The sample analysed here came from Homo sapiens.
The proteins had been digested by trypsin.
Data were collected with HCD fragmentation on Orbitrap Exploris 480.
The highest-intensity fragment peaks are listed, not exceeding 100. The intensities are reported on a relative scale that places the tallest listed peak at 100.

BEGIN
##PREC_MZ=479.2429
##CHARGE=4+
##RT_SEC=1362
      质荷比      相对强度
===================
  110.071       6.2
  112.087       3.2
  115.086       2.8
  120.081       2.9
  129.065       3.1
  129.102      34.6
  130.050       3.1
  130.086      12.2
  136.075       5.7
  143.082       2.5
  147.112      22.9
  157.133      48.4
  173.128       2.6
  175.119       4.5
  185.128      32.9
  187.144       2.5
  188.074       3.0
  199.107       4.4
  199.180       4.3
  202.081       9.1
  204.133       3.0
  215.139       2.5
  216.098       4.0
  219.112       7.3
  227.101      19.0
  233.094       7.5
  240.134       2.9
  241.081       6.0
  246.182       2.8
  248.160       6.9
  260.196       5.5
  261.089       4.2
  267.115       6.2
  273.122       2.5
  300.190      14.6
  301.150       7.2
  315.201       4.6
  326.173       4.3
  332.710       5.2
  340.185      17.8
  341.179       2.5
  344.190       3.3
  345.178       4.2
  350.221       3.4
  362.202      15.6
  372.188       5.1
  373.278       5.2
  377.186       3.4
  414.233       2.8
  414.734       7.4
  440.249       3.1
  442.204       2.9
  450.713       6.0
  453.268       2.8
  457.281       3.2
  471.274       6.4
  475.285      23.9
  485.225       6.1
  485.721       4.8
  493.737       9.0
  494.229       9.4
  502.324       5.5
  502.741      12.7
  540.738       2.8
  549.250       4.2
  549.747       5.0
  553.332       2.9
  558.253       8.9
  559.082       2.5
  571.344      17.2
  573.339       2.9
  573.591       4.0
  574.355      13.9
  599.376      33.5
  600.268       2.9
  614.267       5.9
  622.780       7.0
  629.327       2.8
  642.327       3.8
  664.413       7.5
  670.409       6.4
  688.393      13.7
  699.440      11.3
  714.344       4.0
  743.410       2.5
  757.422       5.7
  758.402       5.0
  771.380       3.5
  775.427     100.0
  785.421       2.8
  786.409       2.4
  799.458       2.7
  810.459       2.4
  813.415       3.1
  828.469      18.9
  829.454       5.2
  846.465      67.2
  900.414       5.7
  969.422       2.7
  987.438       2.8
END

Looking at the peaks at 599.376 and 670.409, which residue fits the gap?
The gap amounts to 71.033; the matching residue is alanine (A) at residue mass 71.037.

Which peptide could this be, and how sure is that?
  RKNQDEESQEAPELLK | confident, 99%

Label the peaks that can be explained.
| m/z | ion |
|---|---|
| 129.102 | y1-H2O+ |
| 599.376 | y5+ |
| 147.112 | y1+ |
| 340.185 | PEL internal |
| 300.190 | y5++ |
| 130.086 | y1-NH3+ |
| 494.229 | b8++ |
| 558.253 | b9++ |
| 622.780 | b10++ |
| 670.409 | y6+ |
| 485.225 | b8-H2O++ |
| 450.713 | b7++ |
| 614.267 | b10-NH3++ |
| 900.414 | b7+ |
| 260.196 | y2+ |
| 502.324 | y4+ |
| 373.278 | y3+ |
| 549.747 | b9-NH3++ |
| 485.721 | b8-NH3++ |
| 549.250 | b9-H2O++ |
| 642.327 | b5+ |
| 771.380 | b6+ |
| 377.186 | b6-H2O++ |
| 112.087 | Imm-R-NH3 |
| 442.204 | b7-NH3++ |
| 987.438 | b8+ |
| 453.268 | PELL internal |
| 799.458 | y7+ |
| 969.422 | b8-H2O+ |
| 187.144 | y3++ |

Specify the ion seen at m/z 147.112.
The ion observed at m/z 147.112 is y1+. It represents the last residue (K), charge 1+.